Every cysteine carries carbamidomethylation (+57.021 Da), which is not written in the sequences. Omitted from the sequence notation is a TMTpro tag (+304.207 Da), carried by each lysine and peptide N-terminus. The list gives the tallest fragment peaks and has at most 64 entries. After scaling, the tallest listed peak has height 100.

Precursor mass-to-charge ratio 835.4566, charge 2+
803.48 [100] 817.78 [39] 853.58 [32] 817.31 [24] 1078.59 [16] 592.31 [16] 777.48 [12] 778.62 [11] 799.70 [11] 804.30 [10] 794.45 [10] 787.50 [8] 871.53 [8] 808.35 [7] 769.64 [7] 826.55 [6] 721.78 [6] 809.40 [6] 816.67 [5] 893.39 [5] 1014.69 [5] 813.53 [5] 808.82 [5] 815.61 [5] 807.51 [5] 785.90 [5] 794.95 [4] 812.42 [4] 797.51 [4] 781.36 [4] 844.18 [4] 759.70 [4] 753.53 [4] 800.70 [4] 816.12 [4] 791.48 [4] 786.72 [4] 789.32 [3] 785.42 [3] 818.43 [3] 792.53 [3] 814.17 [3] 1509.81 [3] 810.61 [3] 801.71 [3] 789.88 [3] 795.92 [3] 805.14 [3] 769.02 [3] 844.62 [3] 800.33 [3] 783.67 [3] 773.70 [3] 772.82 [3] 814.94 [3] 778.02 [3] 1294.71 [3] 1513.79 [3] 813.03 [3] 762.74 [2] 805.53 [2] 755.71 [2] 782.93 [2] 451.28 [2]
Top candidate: ATDGPM[Oxidation]PQTK
Conf.: 35%
Lower-ranked matches: nothing close
Peaks accounted for: 1078.59 y7, 592.31 b3, 777.48 y4, 893.39 b6, 1294.71 y9, 451.28 y1

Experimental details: Species of origin: Streptomyces formicae. Sample details: material: whole-cell biomass; medium: SFM agar; time: 5 days growth. Enzyme: trypsin. Fragmentation: CID; instrument: Orbitrap Eclipse. Fragments were measured at unit resolution, so match them within 0.5 m/z.